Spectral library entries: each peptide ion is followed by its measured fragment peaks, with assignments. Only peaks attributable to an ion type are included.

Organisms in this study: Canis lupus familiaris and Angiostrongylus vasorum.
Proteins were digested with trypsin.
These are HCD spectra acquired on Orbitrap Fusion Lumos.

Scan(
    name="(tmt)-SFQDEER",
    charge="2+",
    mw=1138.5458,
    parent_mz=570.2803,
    peaks=[(102.054, 9, "imm. E"), (120.080, 21, "imm. F"), (158.092, 17, "y1-NH3"), (175.118, 67, "y1"), (230.170, 37, "whole tag"), (287.134, 16, "y2-NH3"), (304.161, 79, "y2"), (433.203, 24, "y3"), (592.328, 25, "b3"), (707.356, 100, "b4"), (808.401, 30, "a5"), (823.357, 28, "y6"), (836.397, 56, "b5")]
)
ID confidence: 0.95

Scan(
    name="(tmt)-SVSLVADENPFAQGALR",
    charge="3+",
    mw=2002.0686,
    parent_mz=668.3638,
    peaks=[(175.119, 22, "y1"), (187.071, 13, "int. AD"), (230.169, 39, "whole tag"), (416.262, 18, "y4"), (503.301, 44, "b3"), (544.318, 23, "y5"), (598.375, 20, "b4-H2O"), (615.355, 52, "y6"), (616.385, 97, "b4"), (715.453, 55, "b5"), (762.424, 30, "y7"), (786.490, 21, "b6"), (859.476, 100, "y8"), (901.516, 17, "b7"), (973.517, 14, "y9"), (1030.562, 12, "b8"), (1144.598, 16, "b9")]
)
ID confidence: 0.99

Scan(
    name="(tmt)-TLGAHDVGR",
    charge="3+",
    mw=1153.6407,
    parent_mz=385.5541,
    peaks=[(110.071, 97, "imm. H"), (158.092, 18, "y1-NH3"), (175.118, 49, "y1"), (215.113, 27, "y2-NH3"), (230.169, 40, "whole tag"), (292.150, 31, "y5++"), (303.222, 28, "a1"), (331.208, 55, "y3"), (444.301, 36, "b2"), (446.235, 73, "y4"), (501.322, 100, "b3"), (544.364, 35, "a4"), (572.359, 58, "b4")]
)
ID confidence: 0.99